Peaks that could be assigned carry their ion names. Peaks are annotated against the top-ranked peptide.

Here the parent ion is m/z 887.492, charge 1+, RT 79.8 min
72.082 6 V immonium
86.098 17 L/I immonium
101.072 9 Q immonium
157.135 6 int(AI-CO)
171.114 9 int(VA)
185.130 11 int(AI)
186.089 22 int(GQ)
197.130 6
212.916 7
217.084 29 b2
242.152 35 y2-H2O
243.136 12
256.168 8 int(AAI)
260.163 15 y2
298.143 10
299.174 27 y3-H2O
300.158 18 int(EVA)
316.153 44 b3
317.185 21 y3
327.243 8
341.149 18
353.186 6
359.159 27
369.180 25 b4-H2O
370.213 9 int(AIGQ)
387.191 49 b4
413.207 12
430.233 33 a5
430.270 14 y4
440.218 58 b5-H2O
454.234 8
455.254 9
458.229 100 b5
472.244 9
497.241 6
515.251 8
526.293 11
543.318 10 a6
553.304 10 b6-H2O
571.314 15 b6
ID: SEVAAIGQL
Estimated probability: 99%
Formula: C38H66N10O14; Intensity explained: 79%; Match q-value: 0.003; Precursor neutral mass: 886.485 Da

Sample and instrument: Sample species: Homo sapiens. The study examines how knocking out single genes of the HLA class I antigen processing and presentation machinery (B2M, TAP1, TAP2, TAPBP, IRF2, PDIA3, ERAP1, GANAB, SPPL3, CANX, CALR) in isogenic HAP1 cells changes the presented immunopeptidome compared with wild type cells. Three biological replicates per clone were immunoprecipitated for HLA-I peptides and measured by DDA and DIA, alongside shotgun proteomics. The peptides were measured without protease digestion. Note that the data were acquired on Q Exactive HF with HCD fragmentation.